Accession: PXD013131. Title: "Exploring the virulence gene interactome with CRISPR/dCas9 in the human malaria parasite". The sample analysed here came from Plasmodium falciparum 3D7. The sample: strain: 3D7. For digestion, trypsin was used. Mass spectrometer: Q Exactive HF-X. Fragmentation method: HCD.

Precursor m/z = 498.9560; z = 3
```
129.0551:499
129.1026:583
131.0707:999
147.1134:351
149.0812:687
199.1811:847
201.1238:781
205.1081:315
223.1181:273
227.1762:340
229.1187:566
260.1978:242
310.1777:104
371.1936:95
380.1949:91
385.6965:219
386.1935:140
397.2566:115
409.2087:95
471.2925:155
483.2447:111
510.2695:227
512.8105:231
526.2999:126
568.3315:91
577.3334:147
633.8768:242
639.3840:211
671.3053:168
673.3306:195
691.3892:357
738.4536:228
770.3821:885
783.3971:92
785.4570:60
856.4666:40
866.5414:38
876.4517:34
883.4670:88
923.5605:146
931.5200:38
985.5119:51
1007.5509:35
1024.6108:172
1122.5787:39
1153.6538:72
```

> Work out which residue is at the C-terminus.
That is lysine (K).

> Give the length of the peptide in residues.
A total of 13 residues.

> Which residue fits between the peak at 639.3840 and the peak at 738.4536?
The peaks are 99.0696 apart, matching valine (V) with residue mass 99.0684.

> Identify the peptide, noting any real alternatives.
LDLETGKVLEHLK (0.99)

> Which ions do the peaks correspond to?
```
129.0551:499 none
129.1026:583 y1-H2O
131.0707:999 none
147.1134:351 y1
149.0812:687 none
199.1811:847 none
201.1238:781 a2
205.1081:315 none
223.1181:273 none
227.1762:340 none
229.1187:566 b2
260.1978:242 y2
310.1777:104 none
371.1936:95 none
380.1949:91 internal LEH
385.6965:219 none
386.1935:140 none
397.2566:115 y3
409.2087:95 none
471.2925:155 none
483.2447:111 none
510.2695:227 none
512.8105:231 y9 2+
526.2999:126 y4
568.3315:91 y10-H2O 2+
577.3334:147 y10 2+
633.8768:242 y11 2+
639.3840:211 y5
671.3053:168 none
673.3306:195 none
691.3892:357 y12 2+
738.4536:228 y6
770.3821:885 none
783.3971:92 none
785.4570:60 none
856.4666:40 none
866.5414:38 y7
876.4517:34 none
883.4670:88 none
923.5605:146 y8
931.5200:38 none
985.5119:51 none
1007.5509:35 none
1024.6108:172 y9
1122.5787:39 none
1153.6538:72 y10
```

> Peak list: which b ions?
b2.

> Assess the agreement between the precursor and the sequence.
Referenced to the computed m/z of 498.9557, the error is +0.6 ppm.